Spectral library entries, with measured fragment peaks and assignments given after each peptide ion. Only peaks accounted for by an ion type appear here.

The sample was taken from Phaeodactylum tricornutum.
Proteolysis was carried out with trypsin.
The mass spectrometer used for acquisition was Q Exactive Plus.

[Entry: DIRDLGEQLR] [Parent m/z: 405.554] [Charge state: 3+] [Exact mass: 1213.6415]
m/z (Th)              relative abundance    label
84.045                18                    imm E-H2O
86.097                100                   imm L/I
88.039                8                     a1
101.071               8                     imm Q
102.055               17                    imm E
112.087               5                     imm R-NH3
143.117               61                    int(LG-CO)
158.092               9                     y1-NH3
171.112               10                    int(LG)
175.118               32                    y1
187.070               4                     int(GE)
201.122               28                    a2
229.117               13                    b2
250.625               4                     b4 2+
288.201               13                    y2
357.222               5                     a3
385.215               10                    b3
399.232               10                    y3-NH3
416.259               19                    y3
493.771               9                     y8 2+
500.244               21                    b4
528.279               17                    y4-NH3
545.301               8                     y4
602.322               12                    y5
670.348               9                     b6
END
Estimated probability: 99%

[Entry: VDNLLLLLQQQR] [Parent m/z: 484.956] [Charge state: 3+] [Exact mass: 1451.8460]
m/z (Th)              relative abundance    label
101.071               18                    imm Q
158.091               8                     y1-NH3
175.118               58                    y1
187.107               8                     a2
199.180               25                    int(LL-CO)
200.139               15                    int(NL-CO)
215.101               7                     b2
227.175               25                    int(LL)
228.134               21                    int(NL)
230.076               27                    int(DN)
242.149               7                     int(LQ)
286.149               15                    y2-NH3
303.176               18                    y2
329.144               35                    b3
341.217               22                    int(NLL)
343.160               45                    int(DNL)
431.233               63                    y3
442.227               22                    b4
456.241               36                    int(DNLL)
538.281               7                     b5-NH3
542.266               34                    y4-NH3
555.311               21                    b5
559.291               100                   y4
651.363               15                    b6-NH3
655.346               8                     y5-NH3
668.391               9                     b6
672.374               80                    y5
785.456               30                    y6
898.549               9                     y7
END
Estimated probability: 99%